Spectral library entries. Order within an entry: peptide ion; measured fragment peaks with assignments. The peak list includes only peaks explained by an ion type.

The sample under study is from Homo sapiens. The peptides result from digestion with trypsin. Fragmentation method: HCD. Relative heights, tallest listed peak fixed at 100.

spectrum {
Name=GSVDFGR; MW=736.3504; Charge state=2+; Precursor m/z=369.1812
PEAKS
peak 60.05 4 imm. S
peak 72.08 100 imm. V
peak 112.09 1 imm. R-NH3
peak 117.07 18 a2
peak 120.08 6 imm. F
peak 127.05 2 b2-H2O
peak 145.06 20 b2
peak 158.09 3 y1-NH3
peak 159.11 11 internal SV-CO
peak 169.10 2 internal SV-H2O
peak 175.12 10 y1
peak 187.11 8 internal SV
peak 216.13 1 a3
peak 226.12 14 b3-H2O
peak 232.14 9 y2
peak 297.16 6 y5^2
peak 360.18 6 precursor-H2O^2
peak 362.18 2 y3-NH3
peak 379.21 52 y3
peak 476.23 1 y4-H2O
peak 477.21 3 y4-NH3
peak 494.24 90 y4
peak 593.30 27 y5
}
How sure: almost certain, 99%

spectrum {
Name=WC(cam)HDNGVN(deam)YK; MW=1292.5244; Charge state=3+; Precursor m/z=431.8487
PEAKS
peak 101.11 2 imm. K
peak 110.07 13 imm. H
peak 129.10 57 y1-H2O
peak 130.09 30 y1-NH3
peak 136.08 39 imm. Y
peak 147.11 52 y1
peak 159.09 57 imm. W
peak 292.17 8 y2-H2O
peak 300.10 5 b4^2
peak 310.18 100 y2
peak 348.61 7 b5-NH3^2
peak 377.12 16 b6-NH3^2
peak 407.19 6 y3-H2O
peak 408.18 4 y3-NH3
peak 413.12 5 internal C(cam)HD
peak 425.20 46 y3
peak 426.16 10 b7-H2O^2
peak 474.22 6 y8^2
peak 484.17 6 b3
peak 524.27 5 y4
peak 545.22 8 y9-H2O^2
peak 545.72 9 y9-NH3^2
peak 554.24 20 y9^2
peak 581.30 9 y5
peak 599.20 4 b4
peak 695.34 5 y6
peak 696.22 5 b5-NH3
peak 753.24 25 b6-NH3
peak 770.27 9 b6
peak 810.37 8 y7
}
How sure: almost certain, 99%

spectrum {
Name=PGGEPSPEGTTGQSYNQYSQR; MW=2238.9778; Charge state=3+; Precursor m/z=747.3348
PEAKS
peak 155.08 13 b2
peak 175.12 14 y1
peak 251.10 12 internal SY
peak 341.15 100 b4
peak 390.21 52 y3
peak 507.22 23 b6-H2O
peak 525.23 69 b6
peak 553.28 70 y4
peak 681.33 69 y5
peak 751.32 21 b8
peak 795.37 89 y6
peak 858.39 20 y15^2
peak 909.39 15 b10
peak 958.43 44 y7
peak 1010.45 13 b11
peak 1045.49 81 y8
peak 1195.53 16 b13
peak 1230.55 18 y10
}
How sure: almost certain, 99%

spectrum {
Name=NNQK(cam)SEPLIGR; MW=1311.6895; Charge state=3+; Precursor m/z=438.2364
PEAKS
peak 101.07 2 imm. Q
peak 102.06 18 imm. E
peak 158.09 2 y1-NH3
peak 175.12 12 y1
peak 183.15 17 internal PL-CO
peak 211.14 12 internal PL
peak 212.07 9 b2-NH3
peak 215.11 2 y2-NH3
peak 229.09 6 b2
peak 232.14 28 y2
peak 278.18 59 y5^2
peak 328.20 2 y3-NH3
peak 340.13 2 b3-NH3
peak 345.22 71 y3
peak 357.16 5 b3
peak 419.69 4 b7-NH3^2
peak 458.31 38 y4
peak 478.78 4 y8^2
peak 533.80 7 y9-H2O^2
peak 534.31 9 y9-H2O^2 13C
peak 555.36 100 y5
peak 599.83 4 y10^2
peak 611.29 2 b5-H2O
peak 612.27 2 b5-NH3
peak 629.30 2 b5
peak 666.39 4 y6-H2O
peak 684.40 5 y6
peak 740.33 6 b6-H2O
peak 741.32 9 b6-NH3
peak 753.43 2 y7-H2O
peak 758.34 13 b6
peak 771.44 9 y7
}
How sure: highly likely, 90%